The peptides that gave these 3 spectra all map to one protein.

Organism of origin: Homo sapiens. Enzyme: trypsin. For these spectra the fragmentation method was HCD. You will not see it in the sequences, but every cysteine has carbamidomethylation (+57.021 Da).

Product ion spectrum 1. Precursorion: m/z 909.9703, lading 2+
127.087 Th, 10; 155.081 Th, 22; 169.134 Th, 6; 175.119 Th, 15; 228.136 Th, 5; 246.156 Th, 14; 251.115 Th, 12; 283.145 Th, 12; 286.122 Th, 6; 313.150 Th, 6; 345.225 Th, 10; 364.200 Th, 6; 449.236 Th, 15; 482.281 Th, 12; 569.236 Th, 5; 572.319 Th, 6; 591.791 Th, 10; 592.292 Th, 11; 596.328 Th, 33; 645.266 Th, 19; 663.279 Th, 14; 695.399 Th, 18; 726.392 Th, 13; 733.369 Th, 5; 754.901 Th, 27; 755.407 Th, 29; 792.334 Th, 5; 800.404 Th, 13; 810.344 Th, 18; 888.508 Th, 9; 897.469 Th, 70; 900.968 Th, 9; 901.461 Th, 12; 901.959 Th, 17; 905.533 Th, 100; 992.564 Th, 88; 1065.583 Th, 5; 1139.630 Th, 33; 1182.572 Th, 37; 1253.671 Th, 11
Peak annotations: 175.119 = y1 +R, 246.156 = y2 +A, 345.225 = y3 +V, 482.281 = y4 +H, 596.328 = y5 +N, 695.399 = y6 +V, 905.533 = y8 +PI, 992.564 = y9 +S, 1139.630 = y10 +F, 1253.671 = y11 +N, 726.392 = y13^2 +PT, 754.901 = y14^2 +G, 888.508 = y8-NH3, 663.279 = b6-NH3, 810.344 = b7-NH3, 283.145 = a2, 900.968 = prec-H2O^2, 901.461 = prec-NH3^2, 127.087 = internal-GP-CO, 155.081 = internal-GP, 313.150 = internal-PTN, 755.407 = y14^2 M+1, 901.959 = prec-NH3^2 M+1
Peptide call: FYGPTNFSPIVNHVAR
ID confidence: near certain

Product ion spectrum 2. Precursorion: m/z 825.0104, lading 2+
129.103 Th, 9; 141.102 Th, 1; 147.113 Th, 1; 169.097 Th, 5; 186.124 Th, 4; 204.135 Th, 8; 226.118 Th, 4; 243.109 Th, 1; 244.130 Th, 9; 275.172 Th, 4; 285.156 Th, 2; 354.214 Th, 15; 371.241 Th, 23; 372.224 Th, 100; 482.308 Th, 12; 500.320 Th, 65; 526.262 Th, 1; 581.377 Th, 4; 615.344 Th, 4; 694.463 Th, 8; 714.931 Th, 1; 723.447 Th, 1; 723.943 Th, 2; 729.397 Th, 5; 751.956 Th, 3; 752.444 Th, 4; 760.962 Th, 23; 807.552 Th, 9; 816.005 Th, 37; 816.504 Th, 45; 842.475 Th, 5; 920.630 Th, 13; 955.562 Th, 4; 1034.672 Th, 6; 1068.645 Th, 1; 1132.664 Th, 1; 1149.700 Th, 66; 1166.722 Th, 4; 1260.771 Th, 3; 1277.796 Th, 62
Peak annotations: 147.113 = y1 +K, 204.135 = y2 +G, 275.172 = y3 +A, 372.224 = y4 +P, 500.320 = y5 +K, 615.344 = y6 +D, 842.475 = y8 +LN, 955.562 = y9 +L, 1068.645 = y10 +L, 371.241 = b3 +ITR, 581.377 = b5 +PL, 694.463 = b6 +L, 807.552 = b7 +L, 920.630 = b8 +L, 1034.672 = b9 +N, 1149.700 = b10 +D, 1277.796 = b11 +K, 723.447 = b13^2 +PA, 751.956 = b14^2 +G, 129.103 = y1-H2O, 186.124 = y2-H2O, 354.214 = b3-NH3, 1132.664 = b10-NH3, 1260.771 = b11-NH3, 714.931 = b13-NH3^2, 816.005 = prec-H2O^2, 816.504 = prec-NH3^2, 141.102 = internal-PA-CO, 169.097 = internal-PA, 226.118 = internal-PAG, 244.130 = internal-DK, 723.943 = b13^2 M+1
Peptide call: ITRPLLLLNDKPAGK
ID confidence: near certain

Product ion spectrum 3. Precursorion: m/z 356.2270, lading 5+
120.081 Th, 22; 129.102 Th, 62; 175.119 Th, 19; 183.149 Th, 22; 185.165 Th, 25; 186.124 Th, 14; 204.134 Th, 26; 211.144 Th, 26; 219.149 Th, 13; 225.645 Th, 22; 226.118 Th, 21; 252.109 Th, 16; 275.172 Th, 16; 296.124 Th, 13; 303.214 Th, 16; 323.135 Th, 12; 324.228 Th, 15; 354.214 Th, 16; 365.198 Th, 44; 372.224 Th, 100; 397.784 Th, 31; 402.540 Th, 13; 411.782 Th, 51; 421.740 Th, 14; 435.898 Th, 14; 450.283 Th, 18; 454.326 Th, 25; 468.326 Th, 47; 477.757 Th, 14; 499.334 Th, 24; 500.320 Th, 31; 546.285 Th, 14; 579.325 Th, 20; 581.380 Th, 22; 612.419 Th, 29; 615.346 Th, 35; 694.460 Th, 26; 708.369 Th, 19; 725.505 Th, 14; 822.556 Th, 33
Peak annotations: 204.134 = y2 +GK, 275.172 = y3 +A, 372.224 = y4 +P, 500.320 = y5 +K, 615.346 = y6 +D, 365.198 = y7^2 +N, 421.740 = y8^2 +L, 499.334 = b4, 822.556 = b7 +PLL, 411.782 = b7^2, 468.326 = b8^2 +L, 129.102 = y1-H2O, 186.124 = y2-H2O, 354.214 = y4-H2O, 183.149 = internal-PL-CO, 211.144 = internal-PL, 226.118 = internal-PAG, 324.228 = internal-PLL
Peptide call: KITRPLLLLNDKPAGK
ID confidence: near certain

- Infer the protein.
  Copine-2 (CPNE2, Q96FN4).

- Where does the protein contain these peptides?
  KITRPLLLLNDKPAGK (126-141), ITRPLLLLNDKPAGK (127-141), FYGPTNFSPIVNHVAR (407-422).

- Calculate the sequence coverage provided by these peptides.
  32 out of 548 residues (6%).